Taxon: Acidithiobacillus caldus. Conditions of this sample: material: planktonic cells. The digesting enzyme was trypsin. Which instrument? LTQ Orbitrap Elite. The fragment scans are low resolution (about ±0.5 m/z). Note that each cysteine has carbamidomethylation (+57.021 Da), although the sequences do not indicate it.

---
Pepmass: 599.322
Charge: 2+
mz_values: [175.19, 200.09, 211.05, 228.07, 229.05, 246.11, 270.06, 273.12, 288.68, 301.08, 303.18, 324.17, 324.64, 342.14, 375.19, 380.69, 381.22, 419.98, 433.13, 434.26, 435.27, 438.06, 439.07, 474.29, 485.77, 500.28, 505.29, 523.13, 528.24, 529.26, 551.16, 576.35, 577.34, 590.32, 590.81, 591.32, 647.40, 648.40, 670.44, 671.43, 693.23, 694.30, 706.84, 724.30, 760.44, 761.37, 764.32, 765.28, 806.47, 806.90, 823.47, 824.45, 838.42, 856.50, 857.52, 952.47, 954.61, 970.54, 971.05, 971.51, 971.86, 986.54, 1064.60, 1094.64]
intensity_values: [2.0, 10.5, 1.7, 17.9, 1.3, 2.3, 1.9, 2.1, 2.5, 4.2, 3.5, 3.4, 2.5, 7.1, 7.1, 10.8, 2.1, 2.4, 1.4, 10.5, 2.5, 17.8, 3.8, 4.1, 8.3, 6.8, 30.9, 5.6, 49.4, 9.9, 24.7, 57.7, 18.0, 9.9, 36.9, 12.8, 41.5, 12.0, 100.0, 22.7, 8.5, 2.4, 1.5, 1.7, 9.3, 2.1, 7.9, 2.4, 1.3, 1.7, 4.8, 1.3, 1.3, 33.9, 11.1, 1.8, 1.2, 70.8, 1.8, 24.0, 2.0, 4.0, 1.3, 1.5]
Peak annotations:
ion	m/z
y1 +R	175.19
y2 +A	246.11
y3 +E	375.19
y4 +V	474.29
y6 +PV	670.44
y7 +W	856.50
y8 +N	970.54
y8^2+	485.77
b2 +NI	228.07
b3 +N	342.14
b4 +W	528.24
b7 +PVV	823.47
b3-H2O	324.17
b7-NH3	806.47
a2	200.09
a4	500.28
precursor-H2O^2+	590.81
b4 13C	529.26
y6 13C	671.43
b7 13C	824.45
y7 13C	857.52
Candidate: NINWPVVEAR
How sure: very high
Molecular formula: C54H84N16O15
Calculated monoisotopic mass: 1196.6302 Da
Bonds covered: 7 of 9
Source protein: superoxide dismutase (BAE27_00465, A0A1E7YR88)
Species: Acidithiobacillus caldus
Precursor neutral mass: 1196.629 Da